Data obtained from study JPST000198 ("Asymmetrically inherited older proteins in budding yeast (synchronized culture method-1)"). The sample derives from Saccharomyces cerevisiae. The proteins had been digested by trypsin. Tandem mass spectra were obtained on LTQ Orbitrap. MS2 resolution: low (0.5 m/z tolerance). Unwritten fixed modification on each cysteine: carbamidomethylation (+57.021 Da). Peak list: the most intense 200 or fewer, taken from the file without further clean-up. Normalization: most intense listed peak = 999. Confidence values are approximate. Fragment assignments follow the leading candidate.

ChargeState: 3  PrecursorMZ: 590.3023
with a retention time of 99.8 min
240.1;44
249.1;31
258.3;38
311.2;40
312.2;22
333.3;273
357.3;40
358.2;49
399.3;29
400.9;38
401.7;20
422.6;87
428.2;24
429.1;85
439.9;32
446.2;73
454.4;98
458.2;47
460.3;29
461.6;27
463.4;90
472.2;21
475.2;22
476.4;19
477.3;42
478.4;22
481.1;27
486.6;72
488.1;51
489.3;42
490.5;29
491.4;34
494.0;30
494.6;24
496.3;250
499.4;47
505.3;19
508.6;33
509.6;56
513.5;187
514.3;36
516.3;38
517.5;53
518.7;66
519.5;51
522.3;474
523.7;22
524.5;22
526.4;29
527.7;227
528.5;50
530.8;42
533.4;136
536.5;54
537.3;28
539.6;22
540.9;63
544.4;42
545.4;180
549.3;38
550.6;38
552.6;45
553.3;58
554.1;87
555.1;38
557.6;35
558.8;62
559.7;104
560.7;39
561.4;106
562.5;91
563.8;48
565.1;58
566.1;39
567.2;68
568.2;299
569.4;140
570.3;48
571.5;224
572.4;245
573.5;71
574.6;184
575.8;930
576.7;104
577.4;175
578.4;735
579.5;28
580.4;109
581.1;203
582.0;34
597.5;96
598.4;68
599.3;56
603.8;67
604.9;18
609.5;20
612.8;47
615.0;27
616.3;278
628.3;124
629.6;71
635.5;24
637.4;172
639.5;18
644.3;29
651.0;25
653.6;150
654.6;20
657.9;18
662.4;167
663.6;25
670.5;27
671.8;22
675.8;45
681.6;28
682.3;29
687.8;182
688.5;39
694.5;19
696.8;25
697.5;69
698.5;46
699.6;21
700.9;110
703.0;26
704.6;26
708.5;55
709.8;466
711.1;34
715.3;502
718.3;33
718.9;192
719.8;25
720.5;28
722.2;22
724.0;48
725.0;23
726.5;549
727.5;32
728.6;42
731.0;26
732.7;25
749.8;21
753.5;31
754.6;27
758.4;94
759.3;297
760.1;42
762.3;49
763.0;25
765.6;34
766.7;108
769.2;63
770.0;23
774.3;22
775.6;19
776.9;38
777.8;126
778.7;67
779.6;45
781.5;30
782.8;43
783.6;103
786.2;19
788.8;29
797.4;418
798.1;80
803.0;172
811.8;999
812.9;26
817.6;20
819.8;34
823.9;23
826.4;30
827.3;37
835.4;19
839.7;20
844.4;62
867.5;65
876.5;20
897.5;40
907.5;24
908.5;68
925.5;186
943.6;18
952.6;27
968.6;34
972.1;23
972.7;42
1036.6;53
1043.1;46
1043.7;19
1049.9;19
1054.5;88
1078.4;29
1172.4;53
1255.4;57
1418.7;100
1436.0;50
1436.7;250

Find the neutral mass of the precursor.
1767.885 Da, calculated as (m/z − 1.00728) × 3.

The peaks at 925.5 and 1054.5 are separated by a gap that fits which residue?
The peaks are 129.0 apart, matching glutamate (E) with residue mass 129.0.

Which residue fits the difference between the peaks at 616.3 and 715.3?
The distance between the peaks is 99.0, which fits the residue mass of valine (V), 99.1.

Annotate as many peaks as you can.
- 333.3: y2
- 422.6: b8++
- 454.4: y7-H2O++
- 463.4: y7++
- 496.3: y3
- 513.5: b10-H2O++
- 522.3: b10++
- 527.7: y8++
- 545.4: b5
- 577.4: y9++
- 597.5: y4
- 616.3: b6
- 637.4: b12++
- 653.6: y11-H2O++
- 662.4: y11++
- 709.8: b13-H2O++
- 715.3: b7
- 718.9: b13++
- 726.5: y5
- 727.5: y5 13C
- 797.4: y6
- 803.0: b14-H2O++
- 811.8: b14++
- 844.4: b8
- 925.5: y7
- 1054.5: y8
- 1418.7: b13-H2O
- 1436.7: b13

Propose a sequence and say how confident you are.
1) QFAVVAVEQAETYWK	99%

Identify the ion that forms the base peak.
The ion b14++ accounts for m/z 811.8: the first 14 residues (QFAVVAVEQAETYW), charge 2+.